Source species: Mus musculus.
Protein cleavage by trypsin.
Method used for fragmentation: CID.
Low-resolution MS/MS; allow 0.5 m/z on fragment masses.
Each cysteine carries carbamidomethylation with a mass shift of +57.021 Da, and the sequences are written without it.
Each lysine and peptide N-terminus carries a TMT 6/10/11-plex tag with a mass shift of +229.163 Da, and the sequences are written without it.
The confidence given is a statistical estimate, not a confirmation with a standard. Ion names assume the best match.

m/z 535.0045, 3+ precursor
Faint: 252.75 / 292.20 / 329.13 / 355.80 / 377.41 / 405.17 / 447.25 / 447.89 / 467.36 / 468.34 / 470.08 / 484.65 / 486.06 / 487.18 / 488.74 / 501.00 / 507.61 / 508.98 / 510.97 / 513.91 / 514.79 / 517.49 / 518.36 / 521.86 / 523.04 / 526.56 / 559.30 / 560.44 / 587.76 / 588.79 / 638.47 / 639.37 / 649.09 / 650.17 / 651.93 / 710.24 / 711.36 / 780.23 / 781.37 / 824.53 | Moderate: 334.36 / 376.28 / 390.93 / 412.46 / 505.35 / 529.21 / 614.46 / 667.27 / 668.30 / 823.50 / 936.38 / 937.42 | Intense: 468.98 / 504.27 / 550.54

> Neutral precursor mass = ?
Neutral mass: 1601.992 Da; formula: (m/z − 1.00728) × 3.

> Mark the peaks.
y1 +K (376.28) | y2 +Q (504.27) | y3 +Y (667.27) | y3 2+ (334.36) | y4 +L (780.23) | y4 2+ (390.93) | y5 2+ +I (447.25) | b5 (710.24) | b5 2+ (355.80) | b6 +I (823.50) | b6 2+ (412.46) | b7 +L (936.38) | b7 2+ (468.98) | b8 2+ +Y (550.54) | b9 2+ +Q (614.46) | y2-NH3 (487.18) | y3-NH3 (650.17) | p-H2O 3+ (529.21) | y1 iso1 (377.41) | y2 iso1 (505.35) | y3 iso1 (668.30) | b5 iso1 (711.36) | b6 iso1 (824.53)

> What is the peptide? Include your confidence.
  QLPAAILYQK, very strong, 99%

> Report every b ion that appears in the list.
b5, b6, b7, b8 and b9.

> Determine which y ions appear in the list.
y1, y2, y3, y4 and y5.

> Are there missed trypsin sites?
No.

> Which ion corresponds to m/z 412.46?
m/z 412.46 represents b6 2+, namely the first 6 residues (QLPAAI), charge 2+.